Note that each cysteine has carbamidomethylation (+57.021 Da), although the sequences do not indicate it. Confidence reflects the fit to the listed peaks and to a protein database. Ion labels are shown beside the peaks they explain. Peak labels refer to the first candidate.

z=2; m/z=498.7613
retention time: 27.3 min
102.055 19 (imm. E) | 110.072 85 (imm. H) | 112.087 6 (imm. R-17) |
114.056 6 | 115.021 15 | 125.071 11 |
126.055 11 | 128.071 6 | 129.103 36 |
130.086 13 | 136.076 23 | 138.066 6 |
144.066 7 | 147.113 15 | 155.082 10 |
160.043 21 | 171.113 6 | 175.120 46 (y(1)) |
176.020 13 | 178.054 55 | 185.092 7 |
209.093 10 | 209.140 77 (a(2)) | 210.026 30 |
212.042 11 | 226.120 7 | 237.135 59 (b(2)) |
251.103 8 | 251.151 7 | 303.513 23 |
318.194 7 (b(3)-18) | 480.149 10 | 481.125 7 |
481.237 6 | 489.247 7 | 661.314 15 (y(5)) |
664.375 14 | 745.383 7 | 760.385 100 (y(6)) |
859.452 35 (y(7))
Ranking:
1. HVVEEIDR (confident, 99%)
Mass error: +4.4 ppm
Matched intensity: 52%
Measured neutral mass: 995.508 Da
Order not fixed by the main ion series: E4-D7

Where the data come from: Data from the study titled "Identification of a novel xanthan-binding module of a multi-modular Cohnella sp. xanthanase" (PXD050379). Sample organism: Cohnella sp. Sample conditions: strain: 56 VKM B-36720; genome: JAZDQE000000000; material: culture supernatant (secretome); extract: in-gel tryptic digest. Digested with trypsin. Instrument: Q Exactive HF; fragmentation: HCD.